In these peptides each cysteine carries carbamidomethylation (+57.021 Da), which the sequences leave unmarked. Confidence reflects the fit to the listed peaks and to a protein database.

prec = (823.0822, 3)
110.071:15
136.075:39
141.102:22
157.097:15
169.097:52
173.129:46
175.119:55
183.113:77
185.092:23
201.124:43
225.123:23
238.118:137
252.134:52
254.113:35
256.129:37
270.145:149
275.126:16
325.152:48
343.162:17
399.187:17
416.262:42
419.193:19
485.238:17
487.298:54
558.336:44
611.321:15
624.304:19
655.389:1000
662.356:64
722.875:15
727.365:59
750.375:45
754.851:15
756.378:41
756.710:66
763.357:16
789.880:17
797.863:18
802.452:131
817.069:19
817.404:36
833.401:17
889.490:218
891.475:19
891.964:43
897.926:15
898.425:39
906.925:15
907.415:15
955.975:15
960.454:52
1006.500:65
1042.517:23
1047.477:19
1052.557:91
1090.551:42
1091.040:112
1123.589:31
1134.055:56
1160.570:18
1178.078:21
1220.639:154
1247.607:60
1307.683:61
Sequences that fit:
1. LSSPATETVHHSPAYSFPAAIQR - very high, 99%
Modified residues: none
Calculated monoisotopic mass: 2466.2292 Da
Mass error: -1.8 ppm
Matched intensity: 82%
Bond coverage: 16 of 22
Protein match: DISP complex protein LRCH3 (LRCH3, Q96II8)
Residues: 581-603
Organism: Homo sapiens
Measured neutral mass: 2466.225 Da
Stretches of unproven order: L1-S2, P4-A5, E7-H10, I21-Q22
Ion assignments: y6 (655.389), y8 (889.490), y11 (1220.639), b3-H2O (270.145), internal SPA-H2O (238.118), y7 (802.452), y9 (1052.557), b2-H2O (183.113), y21+++ isotope (756.710), y18++ (1006.500), y12 (1307.683), b12 (1247.607), y20+++ (727.365), y21++ (1134.055), y1 (175.119), y4 (487.298), internal PA (169.097), a2 (173.129), y5 (558.336), b2 (201.124), y3 (416.262), y20++ (1090.551), y21+++ (756.378), imm(Y) (136.075), internal SPA (256.129), precursor-NH3+++ (817.404), y10 (1123.589), internal SP (185.092), internal PA-CO (141.102), b12++ (624.304), precursor-H2O+++ (817.069), internal SPAY (419.193), b11 (1160.570), internal PATE (399.187), internal SSPA (343.162), b15++ (789.880), b16++ (833.401), internal HH (275.126), y13++ (722.875), y17++ (955.975), b17-H2O++ (897.926), imm(H) (110.071), internal SP-CO (157.097), b17++ (906.925)

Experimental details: This one is from Homo sapiens. Fragmented by HCD.